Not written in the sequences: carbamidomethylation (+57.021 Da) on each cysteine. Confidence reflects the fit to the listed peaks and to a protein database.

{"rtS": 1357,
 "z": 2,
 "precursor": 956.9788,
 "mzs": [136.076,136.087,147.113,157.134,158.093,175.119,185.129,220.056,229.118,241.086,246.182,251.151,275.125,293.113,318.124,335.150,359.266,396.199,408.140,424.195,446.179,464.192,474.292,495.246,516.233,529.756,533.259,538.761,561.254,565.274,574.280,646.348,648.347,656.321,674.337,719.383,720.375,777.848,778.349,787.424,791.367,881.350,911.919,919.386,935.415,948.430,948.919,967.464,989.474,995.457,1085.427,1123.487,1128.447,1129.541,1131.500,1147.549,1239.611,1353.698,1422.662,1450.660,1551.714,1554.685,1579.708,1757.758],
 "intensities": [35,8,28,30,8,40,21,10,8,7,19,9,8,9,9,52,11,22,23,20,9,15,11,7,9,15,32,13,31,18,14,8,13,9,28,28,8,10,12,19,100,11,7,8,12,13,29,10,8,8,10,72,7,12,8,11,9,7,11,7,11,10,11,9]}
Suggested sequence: ATNHHLLSDSAYEDLVK
Confidence in the match: secure
Chemical formula: C83H129N23O29 | Monoisotopic mass: 1911.9327 Da | Mass error: +5.4 ppm | Explained intensity: 39% | Bond coverage: 11 of 16 | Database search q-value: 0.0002 | Source protein: Nuclear migration protein NUM1 (NUM1, Q00402) | Observed mass: 1911.943 Da | Order not shown by the fragments: A1-H4, S8-D9, Y12-E13
Explained peaks: y(1) at 147.11 | y(2) at 246.18 | y(3) at 359.27 | y(4) at 474.29 | y(11) at 1239.61 | b(4) at 424.20 | b(5) at 561.25 | b(6) at 674.34 | b(7) at 787.42 | b(9) at 989.47 | b(9)++ at 495.25 | b(10)++ at 538.76 | b(11) at 1147.55 | b(11)++ at 574.28 | b(14) at 1554.69 | b(14)++ at 777.85 | b(6)-H2O at 656.32 | b(10)-H2O++ at 529.76 | b(11)-H2O at 1129.54 | b(11)-H2O++ at 565.27 | a(4) at 396.20 | a(5) at 533.26 | int(YED) at 408.14 | immonium Y at 136.08 | b(14)++ iso1 at 778.35

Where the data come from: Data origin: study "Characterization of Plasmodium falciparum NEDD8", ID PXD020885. Species sampled: Saccharomyces cerevisiae. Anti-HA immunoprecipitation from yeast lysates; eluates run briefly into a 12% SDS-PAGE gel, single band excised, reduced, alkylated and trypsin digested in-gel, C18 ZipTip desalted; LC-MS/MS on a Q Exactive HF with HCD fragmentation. The sample: strain: BY4741; material: anti-HA immunoprecipitate of cell lysate; genotype: rub1 deletion expressing HA-tagged P. falciparum NEDD8; treatment: anti-HA immunoprecipitation; medium: YPD; extract: in-gel tryptic digest. Peptides were produced with trypsin as the protease. Fragmentation by HCD; spectra measured on Q Exactive HF.